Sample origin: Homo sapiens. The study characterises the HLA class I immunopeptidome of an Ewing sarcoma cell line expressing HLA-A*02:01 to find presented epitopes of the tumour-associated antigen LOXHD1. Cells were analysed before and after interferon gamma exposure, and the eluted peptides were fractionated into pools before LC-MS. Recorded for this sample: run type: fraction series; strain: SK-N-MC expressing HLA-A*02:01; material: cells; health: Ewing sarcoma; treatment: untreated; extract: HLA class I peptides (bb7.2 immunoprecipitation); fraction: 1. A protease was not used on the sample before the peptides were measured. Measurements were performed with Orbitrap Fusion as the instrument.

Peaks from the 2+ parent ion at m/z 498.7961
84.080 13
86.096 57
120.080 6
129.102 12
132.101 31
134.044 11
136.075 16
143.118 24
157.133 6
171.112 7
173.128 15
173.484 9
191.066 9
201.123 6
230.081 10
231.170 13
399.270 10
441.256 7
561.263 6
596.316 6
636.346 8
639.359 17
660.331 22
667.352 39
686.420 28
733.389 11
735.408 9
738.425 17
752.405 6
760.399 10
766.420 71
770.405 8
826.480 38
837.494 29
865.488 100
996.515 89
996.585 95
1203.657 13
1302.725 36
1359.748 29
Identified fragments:
132.101  y1
231.170  y2
826.480  y8
171.112  b2
441.256  b5
667.352  b7
766.420  b8
865.488  b9
143.118  a2
639.359  a7
738.425  a8
837.494  a9
996.585  p
86.096  immonium L/I
Peptide candidates: {"GLGGRPEVVL": "confident"}
Formula: C44H77N13O13
Mass error: +1.3 ppm
Matched intensity: 57%
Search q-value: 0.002
Source protein: Lipase maturation factor 2 (LMF2, Q9BU23)
Protein positions: 460-469
Species: Homo sapiens